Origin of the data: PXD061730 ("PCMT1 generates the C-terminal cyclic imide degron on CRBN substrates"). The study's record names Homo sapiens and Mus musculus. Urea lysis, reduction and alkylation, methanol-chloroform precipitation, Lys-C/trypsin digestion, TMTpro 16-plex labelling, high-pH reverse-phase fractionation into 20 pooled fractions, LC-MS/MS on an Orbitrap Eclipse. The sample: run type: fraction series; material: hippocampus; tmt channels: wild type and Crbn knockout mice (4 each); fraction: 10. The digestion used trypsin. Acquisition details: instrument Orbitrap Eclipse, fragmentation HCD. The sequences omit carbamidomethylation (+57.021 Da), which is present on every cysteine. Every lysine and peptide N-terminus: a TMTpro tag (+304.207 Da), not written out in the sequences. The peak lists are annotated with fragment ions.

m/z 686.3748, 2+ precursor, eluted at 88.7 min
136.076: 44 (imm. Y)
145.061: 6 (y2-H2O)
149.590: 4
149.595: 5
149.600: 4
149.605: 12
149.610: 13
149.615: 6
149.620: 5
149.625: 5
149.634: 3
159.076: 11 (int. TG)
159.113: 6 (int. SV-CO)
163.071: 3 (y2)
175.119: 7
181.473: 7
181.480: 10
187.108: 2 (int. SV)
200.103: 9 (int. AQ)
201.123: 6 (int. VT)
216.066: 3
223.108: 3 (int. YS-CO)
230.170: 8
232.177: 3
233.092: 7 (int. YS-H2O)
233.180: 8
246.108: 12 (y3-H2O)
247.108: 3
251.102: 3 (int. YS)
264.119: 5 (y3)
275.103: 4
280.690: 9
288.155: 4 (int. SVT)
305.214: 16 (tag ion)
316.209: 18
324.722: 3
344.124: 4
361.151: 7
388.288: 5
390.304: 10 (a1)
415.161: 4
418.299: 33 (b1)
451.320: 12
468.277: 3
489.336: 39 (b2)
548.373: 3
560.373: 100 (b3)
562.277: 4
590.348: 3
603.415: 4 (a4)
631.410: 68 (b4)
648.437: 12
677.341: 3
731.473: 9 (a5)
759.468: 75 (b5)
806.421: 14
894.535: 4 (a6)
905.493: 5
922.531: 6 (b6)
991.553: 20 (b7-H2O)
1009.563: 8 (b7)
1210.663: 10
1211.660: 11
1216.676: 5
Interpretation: IAAAQYSVTGS [0.99]
PTMs: only the fixed ones
Chemical formula: C54[13C]7H99N13[15N]2O20
Bonds covered: 9 of 10
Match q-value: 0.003